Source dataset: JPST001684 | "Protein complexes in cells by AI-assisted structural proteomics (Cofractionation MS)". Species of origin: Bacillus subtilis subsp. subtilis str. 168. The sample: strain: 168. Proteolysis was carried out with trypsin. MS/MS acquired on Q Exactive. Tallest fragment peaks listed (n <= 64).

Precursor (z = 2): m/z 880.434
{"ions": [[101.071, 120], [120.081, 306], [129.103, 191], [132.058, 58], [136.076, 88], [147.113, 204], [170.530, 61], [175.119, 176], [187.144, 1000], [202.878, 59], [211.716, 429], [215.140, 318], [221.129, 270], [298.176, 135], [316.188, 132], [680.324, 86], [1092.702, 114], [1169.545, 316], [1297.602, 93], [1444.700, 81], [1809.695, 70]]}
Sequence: TITFQDFNLSSDLMK, 90%
Mods: none; Monoisotopic mass: 1758.8498 Da; Explained intensity: 69%; Taxon: Bacillus subtilis; Neutral mass: 1758.853 Da
Identified fragments: 147.113 (y1) | 680.324 (y6) | 1169.545 (y10) | 1297.602 (y11) | 1444.700 (y12) | 215.140 (b2) | 316.188 (b3) | 129.103 (y1-18) | 298.176 (b3-18) | 187.144 (a2) | 101.071 (immonium Q) | 120.081 (immonium F)